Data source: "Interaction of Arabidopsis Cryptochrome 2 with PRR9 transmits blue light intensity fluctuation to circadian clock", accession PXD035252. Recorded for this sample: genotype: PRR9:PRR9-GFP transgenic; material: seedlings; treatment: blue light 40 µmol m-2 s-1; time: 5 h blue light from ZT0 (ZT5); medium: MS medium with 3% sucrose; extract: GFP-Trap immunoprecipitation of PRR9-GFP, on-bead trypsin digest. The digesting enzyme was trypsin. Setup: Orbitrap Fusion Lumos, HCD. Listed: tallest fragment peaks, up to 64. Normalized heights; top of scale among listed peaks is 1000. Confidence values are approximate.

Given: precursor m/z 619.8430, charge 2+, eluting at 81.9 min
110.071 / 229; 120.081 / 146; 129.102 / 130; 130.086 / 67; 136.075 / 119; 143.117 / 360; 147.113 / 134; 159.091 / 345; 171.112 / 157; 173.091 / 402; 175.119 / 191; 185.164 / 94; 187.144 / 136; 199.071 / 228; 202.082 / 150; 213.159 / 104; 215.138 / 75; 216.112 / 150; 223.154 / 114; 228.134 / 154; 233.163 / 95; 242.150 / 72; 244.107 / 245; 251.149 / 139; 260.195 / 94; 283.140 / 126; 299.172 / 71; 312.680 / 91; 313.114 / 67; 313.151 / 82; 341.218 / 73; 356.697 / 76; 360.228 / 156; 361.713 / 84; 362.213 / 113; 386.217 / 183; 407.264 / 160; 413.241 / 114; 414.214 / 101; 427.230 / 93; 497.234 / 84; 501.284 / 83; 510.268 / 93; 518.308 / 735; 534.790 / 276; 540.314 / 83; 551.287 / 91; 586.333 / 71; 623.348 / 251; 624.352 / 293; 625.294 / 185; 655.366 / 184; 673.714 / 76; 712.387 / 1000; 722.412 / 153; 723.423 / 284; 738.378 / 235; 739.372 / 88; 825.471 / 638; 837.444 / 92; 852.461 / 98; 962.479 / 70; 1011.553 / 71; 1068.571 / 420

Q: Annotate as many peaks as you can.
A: 175.119 [y1 +R]; 518.308 [y4 +PVF]; 655.366 [y5 +H]; 712.387 [y6 +G]; 356.697 [y6(2+)]; 825.471 [y7 +L]; 413.241 [y7(2+)]; 1011.553 [y8 +W]; 1068.571 [y9 +G]; 534.790 [y9(2+)]; 171.112 [b2 +AV]; 228.134 [b3 +G]; 414.214 [b4 +W]; 501.284 [y4-NH3]; 143.117 [a2]; 386.217 [a4]; 216.112 [GW-CO internal]; 244.107 [GW internal]; 110.071 [imm(H)]; 120.081 [imm(F)]; 159.091 [imm(W)]

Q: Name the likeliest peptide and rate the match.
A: AVGWLGHPVFR
Match confidence: 0.99
Competing matches: none found